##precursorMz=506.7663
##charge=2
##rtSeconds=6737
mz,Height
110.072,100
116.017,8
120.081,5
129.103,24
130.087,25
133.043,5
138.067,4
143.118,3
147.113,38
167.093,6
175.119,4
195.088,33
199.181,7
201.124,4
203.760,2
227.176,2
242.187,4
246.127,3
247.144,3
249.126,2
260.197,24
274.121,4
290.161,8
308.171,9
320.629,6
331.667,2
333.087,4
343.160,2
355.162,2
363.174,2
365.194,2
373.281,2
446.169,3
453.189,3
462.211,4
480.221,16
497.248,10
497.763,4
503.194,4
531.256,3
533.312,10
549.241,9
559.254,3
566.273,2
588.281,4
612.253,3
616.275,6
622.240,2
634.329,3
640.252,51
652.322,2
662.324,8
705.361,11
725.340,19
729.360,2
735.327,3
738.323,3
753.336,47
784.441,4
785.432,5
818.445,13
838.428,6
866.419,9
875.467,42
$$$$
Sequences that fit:
* HGLGDC[Carbamidomethyl]IIK, 99%
Molecular formula: C43H73N13O13S
Calculated mass: 1011.5172 Da
Share of listed intensity explained: 83%
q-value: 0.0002
Species: Homo sapiens
Precursor neutral mass: 1011.518 Da
Specificity: one end was not made by the enzyme
Residues whose order the peaks leave open: none
Peak annotations:
110.072	immonium H
129.103	y1-H2O
130.087	y1-NH3
133.043	immonium C(cam)
147.113	y1
167.093	a2
195.088	b2
199.181	internal-II-CO
227.176	internal-II
242.187	y2-H2O
246.127	internal-C[Carbamidomethyl]I-CO
260.197	y2
274.121	internal-C[Carbamidomethyl]I
290.161	b3-H2O
308.171	b3
320.629	b6++
333.087	internal-GDC[Carbamidomethyl]
343.160	internal-GLGD
365.194	b4
373.281	y3
446.169	internal-LGDC[Carbamidomethyl]
462.211	b5-H2O
480.221	b5
497.763	p-H2O++
533.312	y4
612.253	a6
622.240	b6-H2O
640.252	b6
705.361	y6
725.340	a7
735.327	b7-H2O
753.336	b7
818.445	y7
838.428	a8
866.419	b8
875.467	y8

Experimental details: The origin of the sample is Homo sapiens. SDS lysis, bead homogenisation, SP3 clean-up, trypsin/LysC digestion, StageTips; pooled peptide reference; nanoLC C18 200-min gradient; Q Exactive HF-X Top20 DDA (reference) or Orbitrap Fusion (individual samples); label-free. Experimental condition: run type: pooled QC; method: Q Exactive HF-X, label-free data-dependent acquisition, unfractionated. Protease for the digest: trypsin. The fragments were produced by HCD.